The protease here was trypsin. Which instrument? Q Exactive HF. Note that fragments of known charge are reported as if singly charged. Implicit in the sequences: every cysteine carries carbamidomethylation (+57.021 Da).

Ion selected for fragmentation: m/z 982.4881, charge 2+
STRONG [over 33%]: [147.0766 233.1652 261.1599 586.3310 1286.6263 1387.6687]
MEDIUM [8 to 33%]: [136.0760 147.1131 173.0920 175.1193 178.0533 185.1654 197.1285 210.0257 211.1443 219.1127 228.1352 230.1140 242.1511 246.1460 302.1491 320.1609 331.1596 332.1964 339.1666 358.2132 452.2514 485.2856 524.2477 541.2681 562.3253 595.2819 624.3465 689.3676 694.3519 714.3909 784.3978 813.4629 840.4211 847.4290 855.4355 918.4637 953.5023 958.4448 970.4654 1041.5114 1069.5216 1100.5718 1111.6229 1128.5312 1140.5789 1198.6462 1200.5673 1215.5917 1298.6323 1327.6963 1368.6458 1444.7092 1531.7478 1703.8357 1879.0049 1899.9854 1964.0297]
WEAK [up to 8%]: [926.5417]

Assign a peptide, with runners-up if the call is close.
#1 LFATSGTADFLSEHGIAVQ (prob. 99%)

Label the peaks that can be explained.
* 147.0766 = y1
* 246.1460 = y2
* 624.3465 = y6
* 840.4211 = y8
* 953.5023 = y9
* 1100.5718 = y10
* 1215.5917 = y11
* 1286.6263 = y12
* 1387.6687 = y13
* 694.3519 = y13^2
* 1444.7092 = y14
* 1531.7478 = y15
* 1703.8357 = y17
* 261.1599 = b2
* 332.1964 = b3
* 228.1352 = y2-H2O
* 233.1652 = a2
* 173.0920 = internal AT
* 219.1127 = internal FA
* 230.1140 = internal GTA
* 242.1511 = internal GIA
* 302.1491 = internal FAT-H2O
* 320.1609 = internal FAT